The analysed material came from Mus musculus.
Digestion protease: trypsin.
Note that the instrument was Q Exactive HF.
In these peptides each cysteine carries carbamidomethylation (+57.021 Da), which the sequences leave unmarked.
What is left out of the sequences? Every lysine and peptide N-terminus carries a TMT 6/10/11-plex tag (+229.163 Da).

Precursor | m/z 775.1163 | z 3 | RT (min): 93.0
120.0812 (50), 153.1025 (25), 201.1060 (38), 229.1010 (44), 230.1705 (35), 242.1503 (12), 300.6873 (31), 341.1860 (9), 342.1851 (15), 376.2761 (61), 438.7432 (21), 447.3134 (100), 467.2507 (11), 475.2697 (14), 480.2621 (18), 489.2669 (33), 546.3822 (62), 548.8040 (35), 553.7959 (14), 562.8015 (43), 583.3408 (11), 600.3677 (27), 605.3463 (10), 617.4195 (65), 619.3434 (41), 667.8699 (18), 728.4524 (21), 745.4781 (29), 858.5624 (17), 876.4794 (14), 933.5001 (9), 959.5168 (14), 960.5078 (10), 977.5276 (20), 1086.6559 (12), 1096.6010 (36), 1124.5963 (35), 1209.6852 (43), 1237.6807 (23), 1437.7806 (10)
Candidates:
1. RVDFETFLPMLQAVAK, probability 99%
Modified residues: only the fixed ones | Intensity explained: 89% | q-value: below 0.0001 | Protein: Myosin light chain 6B (Myl6b, Q8CI43) | Protein positions: 120-135 | Taxon: Mus musculus | Measured neutral mass: 2322.327 Da
Fragment annotation: 120.0812 is Imm-F; 201.1060 is int PM-CO; 229.1010 is int PM; 230.1705 is intact tag; 242.1503 is int LQ; 300.6873 is b3++; 342.1851 is int LPM; 376.2761 is y1; 438.7432 is b5++; 447.3134 is y2; 480.2621 is b6-H2O++; 489.2669 is b6++; 546.3822 is y3; 553.7959 is b7-H2O++; 562.8015 is b7++; 583.3408 is b3-NH3; 600.3677 is b3; 617.4195 is y4; 619.3434 is b8++; 667.8699 is b9++; 728.4524 is y5-NH3; 745.4781 is y5; 858.5624 is y6; 876.4794 is b5; 959.5168 is b6-H2O; 960.5078 is b6-NH3; 977.5276 is b6; 1086.6559 is y8; 1096.6010 is a7; 1124.5963 is b7; 1209.6852 is a8; 1237.6807 is b8